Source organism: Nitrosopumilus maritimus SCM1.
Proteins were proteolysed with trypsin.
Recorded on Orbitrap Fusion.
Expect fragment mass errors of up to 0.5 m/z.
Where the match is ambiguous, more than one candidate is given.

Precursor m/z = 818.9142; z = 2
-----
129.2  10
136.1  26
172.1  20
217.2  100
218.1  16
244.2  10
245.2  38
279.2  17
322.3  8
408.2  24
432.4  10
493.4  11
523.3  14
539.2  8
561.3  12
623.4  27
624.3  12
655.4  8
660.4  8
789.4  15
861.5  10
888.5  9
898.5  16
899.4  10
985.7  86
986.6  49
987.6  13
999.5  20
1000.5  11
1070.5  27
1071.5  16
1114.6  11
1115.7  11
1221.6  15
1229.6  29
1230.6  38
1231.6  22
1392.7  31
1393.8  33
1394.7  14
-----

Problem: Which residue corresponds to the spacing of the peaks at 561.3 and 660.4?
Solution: The gap amounts to 99.1; the matching residue is valine (V) at residue mass 99.1.

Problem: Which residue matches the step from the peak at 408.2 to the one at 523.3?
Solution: The two peaks differ by 115.1; this matches aspartate (D), residue mass 115.0.

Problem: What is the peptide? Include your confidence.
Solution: MIYDEPVEVETIAK - 0.99

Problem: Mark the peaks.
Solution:
129.2 → y1-H2O+
136.1 → immonium Y
217.2 → a2+
218.1 → y2+
245.2 → b2+
408.2 → b3+
432.4 → y4+
493.4 → y9++
523.3 → b4+
561.3 → y5+
660.4 → y6+
789.4 → y7+
888.5 → y8+
985.7 → y9+
986.6 → y9+ isotope
1114.6 → y10+
1229.6 → y11+
1392.7 → y12+
1393.8 → y12+ isotope

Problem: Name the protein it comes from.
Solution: Proteasome endopeptidase complex (Nmar_0811, A9A5J6), residues 100 to 113.

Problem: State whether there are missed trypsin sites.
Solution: No missed sites.

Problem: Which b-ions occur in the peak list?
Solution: b2, b3 and b4.

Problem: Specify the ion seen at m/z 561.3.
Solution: That's y5+ at m/z 561.3, in other words the last 5 residues (ETIAK), charge 1+.